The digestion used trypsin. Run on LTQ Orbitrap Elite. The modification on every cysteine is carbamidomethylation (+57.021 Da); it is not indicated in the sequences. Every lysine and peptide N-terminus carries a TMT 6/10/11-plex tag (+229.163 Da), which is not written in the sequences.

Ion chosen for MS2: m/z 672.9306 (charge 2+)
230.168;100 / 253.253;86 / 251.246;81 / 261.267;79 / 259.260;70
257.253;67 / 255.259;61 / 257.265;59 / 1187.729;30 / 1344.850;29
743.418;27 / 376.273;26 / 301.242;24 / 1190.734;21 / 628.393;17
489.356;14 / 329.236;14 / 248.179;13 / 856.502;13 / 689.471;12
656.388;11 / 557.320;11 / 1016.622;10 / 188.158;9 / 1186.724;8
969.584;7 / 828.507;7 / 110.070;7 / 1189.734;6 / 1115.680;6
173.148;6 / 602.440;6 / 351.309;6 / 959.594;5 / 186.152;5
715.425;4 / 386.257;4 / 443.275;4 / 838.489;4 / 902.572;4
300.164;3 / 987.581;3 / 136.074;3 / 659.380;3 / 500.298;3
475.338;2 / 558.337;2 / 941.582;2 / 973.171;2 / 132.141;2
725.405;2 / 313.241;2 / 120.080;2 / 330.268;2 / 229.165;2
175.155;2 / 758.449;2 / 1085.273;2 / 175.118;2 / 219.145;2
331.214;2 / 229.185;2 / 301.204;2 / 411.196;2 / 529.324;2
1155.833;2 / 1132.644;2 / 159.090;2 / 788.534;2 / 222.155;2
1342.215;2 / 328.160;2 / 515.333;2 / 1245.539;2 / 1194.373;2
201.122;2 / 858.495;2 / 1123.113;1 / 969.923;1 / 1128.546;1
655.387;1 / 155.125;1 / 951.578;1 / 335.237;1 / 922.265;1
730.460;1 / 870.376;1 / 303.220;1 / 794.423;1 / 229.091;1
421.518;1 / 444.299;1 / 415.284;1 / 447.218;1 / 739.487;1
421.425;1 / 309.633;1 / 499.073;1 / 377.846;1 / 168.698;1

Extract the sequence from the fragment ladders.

From precursor m/z 672.9306 and charge 2+, the neutral mass comes to 1343.847 Da.

Series: y; read from: C-terminus; start: water plus a proton (19.018):
y1 376.273: +357.255 = K(+229.16)
y2 489.356: +113.083 = L/I
y3 602.440: +113.084 = L/I
y4 689.471: +87.031 = S
y5 788.534: +99.063 = V
y(n) 902.572: +114.038 = maybe N, or G + G
y(n) 959.594: +57.022 = G
y(n) 1016.622: +57.028 = G
Final y -> MH+: 328.23 = V with the terminal +229.16

With a proton (1.007) as the starting point, the b ladder from the N-terminus reads:
b1 329.236: +328.229 = V with the terminal +229.16
b2 386.257: +57.021 = G
b3 443.275: +57.018 = G
b4 500.298: +57.023 = G
b5 557.320: +57.022 = G
b6 656.388: +99.068 = V
b7 743.418: +87.030 = S
b8 856.502: +113.084 = L/I
b9 969.584: +113.082 = L/I
Final b -> MH+ less water: 357.26 = K(+229.16)

Spectrum assigned to VGGGGVSLLK (calc. 1343.854 Da). Telling L from I takes more than these masses.

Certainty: 0.99
Peak labels: 230.168: cleaved tag; 301.242: a1; 329.236: b1; 376.273: y1; 386.257: b2; 415.284: a3; 443.275: b3; 489.356: y2; 500.298: b4; 529.324: a5; 557.320: b5; 602.440: y3; 628.393: a6; 656.388: b6; 689.471: y4; 715.425: a7; 725.405: b7-H2O; 743.418: b7; 788.534: y5; 828.507: a8; 838.489: b8-H2O; 856.502: b8; 902.572: y7; 941.582: y8-H2O; 951.578: b9-H2O; 959.594: y8; 969.584: b9; 1016.622: y9; 1344.850: precursor